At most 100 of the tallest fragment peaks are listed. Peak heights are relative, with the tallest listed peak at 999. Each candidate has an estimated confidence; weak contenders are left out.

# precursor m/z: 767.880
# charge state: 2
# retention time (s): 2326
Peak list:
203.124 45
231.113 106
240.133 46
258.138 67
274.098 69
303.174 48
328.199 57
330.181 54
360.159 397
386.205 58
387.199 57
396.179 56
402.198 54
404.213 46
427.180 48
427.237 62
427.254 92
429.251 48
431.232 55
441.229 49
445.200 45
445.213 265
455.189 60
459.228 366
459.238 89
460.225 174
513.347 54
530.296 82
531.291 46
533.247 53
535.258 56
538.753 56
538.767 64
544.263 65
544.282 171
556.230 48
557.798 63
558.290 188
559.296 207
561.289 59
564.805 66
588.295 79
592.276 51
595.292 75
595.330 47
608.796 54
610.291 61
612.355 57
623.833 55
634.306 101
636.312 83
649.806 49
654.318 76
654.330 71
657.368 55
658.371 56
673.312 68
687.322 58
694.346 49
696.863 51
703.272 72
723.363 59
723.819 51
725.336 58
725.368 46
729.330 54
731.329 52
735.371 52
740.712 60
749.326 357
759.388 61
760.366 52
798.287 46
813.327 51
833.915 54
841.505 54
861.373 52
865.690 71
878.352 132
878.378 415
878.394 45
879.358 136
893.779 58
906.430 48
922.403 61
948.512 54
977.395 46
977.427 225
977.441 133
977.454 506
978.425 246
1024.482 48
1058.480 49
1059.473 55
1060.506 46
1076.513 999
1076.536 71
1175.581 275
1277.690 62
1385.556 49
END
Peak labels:
360.16: b3
386.21: y3-H2O
404.21: y3
427.25: int VVVE
429.25: int MVVV
431.23: a4
445.21: int DMVV
459.23: b4
533.25: y4
538.75: y9++
558.29: b5
588.30: y10++
634.31: y5
657.37: b6
731.33: y6-H2O
749.33: y6
878.38: y7
977.44: y8
1058.48: y9-H2O
1059.47: y9-NH3
1076.51: y9
1175.58: y10
Matches: {"IDMVVVEDTEEQK": "high, 90%"}
Modified residues: none
Molecular formula: C64H107N15O26S
Theoretical neutral mass: 1533.7232 Da
Intensity explained: 42%
Bonds covered: 8 of 12
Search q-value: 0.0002

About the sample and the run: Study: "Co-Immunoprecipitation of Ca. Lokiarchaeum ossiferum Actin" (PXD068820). Species sampled: Candidatus Lokiarchaeum ossiferum. Conditions of this sample: material: formaldehyde-crosslinked cell lysate; treatment: anti-Lokiactin antibody pull-down; extract: immunoprecipitation, on-bead digest. Enzyme used for proteolysis: trypsin. The instrument was timsTOF HT.